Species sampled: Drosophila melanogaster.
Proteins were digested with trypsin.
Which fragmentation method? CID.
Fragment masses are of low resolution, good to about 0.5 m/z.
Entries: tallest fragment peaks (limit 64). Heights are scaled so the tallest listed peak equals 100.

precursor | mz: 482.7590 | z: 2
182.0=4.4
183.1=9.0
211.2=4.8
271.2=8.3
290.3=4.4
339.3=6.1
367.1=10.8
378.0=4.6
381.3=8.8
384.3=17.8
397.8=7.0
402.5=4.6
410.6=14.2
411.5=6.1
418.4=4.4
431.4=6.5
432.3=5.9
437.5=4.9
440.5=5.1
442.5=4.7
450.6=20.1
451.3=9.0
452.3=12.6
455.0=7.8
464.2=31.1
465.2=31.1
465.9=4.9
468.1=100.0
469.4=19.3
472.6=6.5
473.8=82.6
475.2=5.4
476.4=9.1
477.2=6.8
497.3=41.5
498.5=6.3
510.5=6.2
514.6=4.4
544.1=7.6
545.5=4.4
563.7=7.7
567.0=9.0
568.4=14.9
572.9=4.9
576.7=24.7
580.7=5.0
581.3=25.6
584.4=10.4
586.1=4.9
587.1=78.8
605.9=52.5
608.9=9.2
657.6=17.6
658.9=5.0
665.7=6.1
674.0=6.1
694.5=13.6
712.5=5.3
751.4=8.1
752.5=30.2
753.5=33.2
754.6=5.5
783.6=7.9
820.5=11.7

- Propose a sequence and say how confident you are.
  GNVILSQAY (0.99)

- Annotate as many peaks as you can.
  468.1 -> y4, 473.8 -> precursor-H2O²⁺, 497.3 -> b5, 581.3 -> y5, 384.3 -> b4, 694.5 -> y6 or b7-H2O, 367.1 -> b4-NH3, 584.4 -> b6, 451.3 -> y4-NH3, 381.3 -> y3, 271.2 -> b3, 498.5 -> b5 iso1, 712.5 -> b7

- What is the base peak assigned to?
  What appears at m/z 468.1 is y4, namely the last 4 residues (SQAY), charge 1+.

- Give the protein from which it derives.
  Histone H2A.v (His2Av, P08985), residues 133 to 141.